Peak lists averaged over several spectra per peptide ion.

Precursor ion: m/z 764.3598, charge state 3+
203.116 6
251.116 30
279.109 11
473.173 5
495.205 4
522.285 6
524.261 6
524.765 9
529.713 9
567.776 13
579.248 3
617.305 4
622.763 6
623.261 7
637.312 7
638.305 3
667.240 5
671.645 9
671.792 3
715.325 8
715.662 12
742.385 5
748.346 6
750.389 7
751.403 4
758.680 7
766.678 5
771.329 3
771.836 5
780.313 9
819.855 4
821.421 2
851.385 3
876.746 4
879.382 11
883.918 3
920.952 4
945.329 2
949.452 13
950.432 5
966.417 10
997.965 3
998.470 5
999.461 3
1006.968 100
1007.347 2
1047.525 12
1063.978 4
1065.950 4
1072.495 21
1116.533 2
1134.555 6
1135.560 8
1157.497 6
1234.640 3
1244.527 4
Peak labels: 522.285 (y4) | 637.312 (y5 +D) | 750.389 (y6 +I) | 821.421 (y7 +A) | 1047.525 (y9 +PE) | 524.261 (y9^2) | 1134.555 (y10 +S) | 567.776 (y10^2) | 617.305 (y11^2 +V) | 742.385 (y13^2 +HL) | 920.952 (y16^2 +DNQ) | 949.452 (y17^2 +G) | 1006.968 (y18^2 +N(deam)) | 671.645 (y18^3) | 1072.495 (y19^2 +M) | 715.325 (y19^3) | 279.109 (b2 +FM) | 945.329 (b8) | 473.173 (b8^2) | 529.713 (b9^2 +L) | 1157.497 (b10 +V) | 579.248 (b10^2) | 1244.527 (b11 +S) | 622.763 (b11^2) | 771.329 (b14^2 +PEA) | 1116.533 (y10-18) | 997.965 (y18-18^2) | 998.470 (y18-17^2) | 1063.978 (b19-18^2) | 251.116 (a2) | 758.680 (prec-17^3) | 623.261 (b11^2+i) | 638.305 (y5+i) | 715.662 (y19^3+i) | 751.403 (y6+i) | 771.836 (b14^2+i) | 1135.560 (y10+i)
Peptide candidates:
#1 FMN(deam)GDNQHLVSPEAIDFLDK (near certain)
Formula: C101H151N25O34S
Theoretical neutral mass: 2290.0576 Da
Matched intensity: 79%
Order not shown by the fragments: D5-Q7, P12-E13, F17-K20

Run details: The sample is from Zea mays. Fragmented using CID.